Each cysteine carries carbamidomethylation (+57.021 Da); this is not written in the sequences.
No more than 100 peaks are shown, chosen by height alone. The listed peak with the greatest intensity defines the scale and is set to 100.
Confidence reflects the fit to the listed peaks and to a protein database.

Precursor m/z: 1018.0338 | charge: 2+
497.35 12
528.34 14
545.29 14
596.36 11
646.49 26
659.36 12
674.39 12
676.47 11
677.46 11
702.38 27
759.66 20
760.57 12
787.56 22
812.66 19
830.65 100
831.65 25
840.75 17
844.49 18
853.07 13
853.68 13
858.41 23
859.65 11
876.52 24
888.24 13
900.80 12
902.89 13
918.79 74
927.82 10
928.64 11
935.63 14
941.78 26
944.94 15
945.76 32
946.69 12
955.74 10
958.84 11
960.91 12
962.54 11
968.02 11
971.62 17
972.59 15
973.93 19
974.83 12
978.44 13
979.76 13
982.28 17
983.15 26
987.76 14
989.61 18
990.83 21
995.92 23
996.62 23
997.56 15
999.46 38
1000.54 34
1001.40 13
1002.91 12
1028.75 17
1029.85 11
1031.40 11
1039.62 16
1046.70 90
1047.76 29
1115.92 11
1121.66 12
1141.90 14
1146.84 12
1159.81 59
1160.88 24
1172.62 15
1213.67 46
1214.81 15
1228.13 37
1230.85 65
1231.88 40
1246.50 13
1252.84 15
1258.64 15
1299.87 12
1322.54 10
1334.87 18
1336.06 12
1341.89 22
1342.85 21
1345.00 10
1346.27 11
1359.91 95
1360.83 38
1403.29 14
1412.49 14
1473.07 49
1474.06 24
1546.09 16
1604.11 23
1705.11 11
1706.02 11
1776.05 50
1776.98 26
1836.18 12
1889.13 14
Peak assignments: y5 (646.49) | y6 (759.66) | y7 (830.65) | y8 (945.76) | y9 (1046.70) | y10 (1159.81) | y11 (1230.85) | y12 (1359.91) | y13 (1473.07) | y14 (1604.11) | y15 (1705.11) | y15^2+ (853.07) | y16 (1836.18) | y16^2+ (918.79) | b6 (676.47) | b8 (876.52) | b9 (989.61) | b16 (1776.05) | b17 (1889.13) | y7-18 (812.66) | y8-17 (928.64) | y9-18 (1028.75) | y12-18 (1341.89) | b5-18 (545.29) | b6-17 (659.36) | b7-18 (787.56) | b9-18 (971.62) | b12-18 (1258.64) | y6 13C (760.57) | y7 13C (831.65) | y8 13C (946.69) | y9-18 13C (1029.85) | y9 13C (1047.76) | y10 13C (1160.88) | y11 13C (1231.88) | y12 13C (1360.83) | y13 13C (1474.06) | y15 13C (1706.02) | b16 13C (1776.98)
Hits:
1) AQMTMIQ(+0.98)AITDALRTELK	95%
Elemental formula: C86H151N23O29S2; Mass error: +2.0 ppm; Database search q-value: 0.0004; Observed mass: 2034.053 Da; Order not shown by the fragments: A1-Q2, R14-E16

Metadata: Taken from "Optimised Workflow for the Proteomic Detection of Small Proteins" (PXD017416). Taxonomy: Bacillus subtilis subsp. subtilis str. 168. The proteins had been digested by trypsin. Which fragmentation method? CID. Fragment tolerance: 0.5 m/z.